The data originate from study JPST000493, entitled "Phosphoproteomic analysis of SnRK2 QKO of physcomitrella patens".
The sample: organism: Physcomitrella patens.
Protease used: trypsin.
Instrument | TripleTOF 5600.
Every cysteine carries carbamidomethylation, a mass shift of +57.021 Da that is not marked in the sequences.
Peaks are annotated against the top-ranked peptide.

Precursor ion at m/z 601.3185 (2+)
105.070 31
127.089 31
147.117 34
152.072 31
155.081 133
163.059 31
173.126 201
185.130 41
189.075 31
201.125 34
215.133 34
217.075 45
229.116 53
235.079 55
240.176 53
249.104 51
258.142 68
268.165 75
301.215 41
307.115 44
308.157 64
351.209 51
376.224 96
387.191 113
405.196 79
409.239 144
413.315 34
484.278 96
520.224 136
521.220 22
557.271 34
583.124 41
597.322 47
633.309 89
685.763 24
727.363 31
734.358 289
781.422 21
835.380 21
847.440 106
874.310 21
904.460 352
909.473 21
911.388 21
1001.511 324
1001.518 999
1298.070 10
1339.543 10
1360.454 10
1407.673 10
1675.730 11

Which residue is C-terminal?
K (lysine).

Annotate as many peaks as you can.
y3 +EEK	405.196
y4 +D	520.224
y5 +I	633.309
y6 +T	734.358
y7 +I	847.440
y8 +G	904.460
y9 +P	1001.518
b2 +SL	201.125
y2-H2O	258.142
y3-H2O	387.191
y5-H2O 2+	308.157
a2	173.126
int. PG	155.081
int. ID	229.116
int. LPG	268.165
int. PGITID	597.322

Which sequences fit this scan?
{"SLPGITIDEEK": "99%"}